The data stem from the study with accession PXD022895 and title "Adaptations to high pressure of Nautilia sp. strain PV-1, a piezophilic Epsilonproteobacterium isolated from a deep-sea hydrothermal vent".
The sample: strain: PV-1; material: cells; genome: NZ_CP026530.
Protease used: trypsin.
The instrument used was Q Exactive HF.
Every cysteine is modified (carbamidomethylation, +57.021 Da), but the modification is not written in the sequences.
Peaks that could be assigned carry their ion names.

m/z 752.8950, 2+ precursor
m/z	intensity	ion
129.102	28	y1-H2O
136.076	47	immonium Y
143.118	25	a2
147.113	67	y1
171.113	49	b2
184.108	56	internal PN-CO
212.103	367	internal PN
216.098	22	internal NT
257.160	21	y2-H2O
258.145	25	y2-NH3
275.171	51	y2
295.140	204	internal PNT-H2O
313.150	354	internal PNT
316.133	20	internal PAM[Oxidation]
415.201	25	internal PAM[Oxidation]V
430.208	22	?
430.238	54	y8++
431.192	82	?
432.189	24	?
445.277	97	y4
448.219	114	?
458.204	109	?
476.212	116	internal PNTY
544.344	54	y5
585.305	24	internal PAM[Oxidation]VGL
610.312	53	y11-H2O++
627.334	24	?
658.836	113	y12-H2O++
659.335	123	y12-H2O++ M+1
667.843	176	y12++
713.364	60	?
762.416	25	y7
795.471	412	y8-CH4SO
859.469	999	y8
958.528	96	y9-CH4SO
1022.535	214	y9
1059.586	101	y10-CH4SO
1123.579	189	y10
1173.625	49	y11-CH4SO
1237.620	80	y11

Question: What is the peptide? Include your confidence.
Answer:
1) VAPNTYPAM[Oxidation]VGLQK 99%

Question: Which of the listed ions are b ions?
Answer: b2.

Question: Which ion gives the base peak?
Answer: Peak m/z 859.469 -> y8: the last 8 residues (PAMVGLQK), charge 1+.